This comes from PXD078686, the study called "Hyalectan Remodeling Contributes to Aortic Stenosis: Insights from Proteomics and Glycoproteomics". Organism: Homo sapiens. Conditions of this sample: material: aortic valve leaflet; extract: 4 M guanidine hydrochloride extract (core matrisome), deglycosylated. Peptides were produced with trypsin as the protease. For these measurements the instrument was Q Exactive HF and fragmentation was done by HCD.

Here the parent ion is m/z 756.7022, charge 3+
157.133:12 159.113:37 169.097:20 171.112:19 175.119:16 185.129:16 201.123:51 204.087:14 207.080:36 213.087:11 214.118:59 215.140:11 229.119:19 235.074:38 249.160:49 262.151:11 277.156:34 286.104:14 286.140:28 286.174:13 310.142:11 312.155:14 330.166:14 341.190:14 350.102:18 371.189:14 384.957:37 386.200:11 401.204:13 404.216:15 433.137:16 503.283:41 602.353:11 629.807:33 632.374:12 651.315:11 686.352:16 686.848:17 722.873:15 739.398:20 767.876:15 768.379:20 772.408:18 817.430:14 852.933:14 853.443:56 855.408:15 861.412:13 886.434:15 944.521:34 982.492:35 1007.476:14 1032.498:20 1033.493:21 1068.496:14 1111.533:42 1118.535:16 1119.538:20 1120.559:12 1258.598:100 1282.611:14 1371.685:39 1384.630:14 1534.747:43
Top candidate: M(ox)SDTLAVYIFEENHVVQEK (confidence 99%)
PTMs: oxidation on M1
Precursor error: +3.0 ppm
Share of listed intensity explained: 58%
Cleavages seen: 14 of 18
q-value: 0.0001
From protein: MAM domain-containing protein 2 (MAMDC2, Q7Z304)
Residues whose order the peaks leave open: M1-S2, T4-L5, Q17-K19
Assignments: int LA-CO at 157.133, int AV at 171.112, int LA at 185.129, a2 at 207.080, int TL at 215.140, b2 at 235.074, int YI-CO at 249.160, int YI at 277.156, b3-CH4SO at 286.104, int TLA at 286.174, int DTL-H2O at 312.155, int DTL at 330.166, b3 at 350.102, y3-H2O at 386.200, int DTLA at 401.204, y3 at 404.216, b4-H2O at 433.137, y4 at 503.283, y5 at 602.353, y10++ at 629.807, y11++ at 686.352, y11++ M+1 at 686.848, y6 at 739.398, y12++ at 767.876, y12++ M+1 at 768.379, y13++ at 817.430, y14++ at 852.933, y7 at 853.443, y8 at 982.492, y9 at 1111.533, y10 at 1258.598, y11 at 1371.685, y12 at 1534.747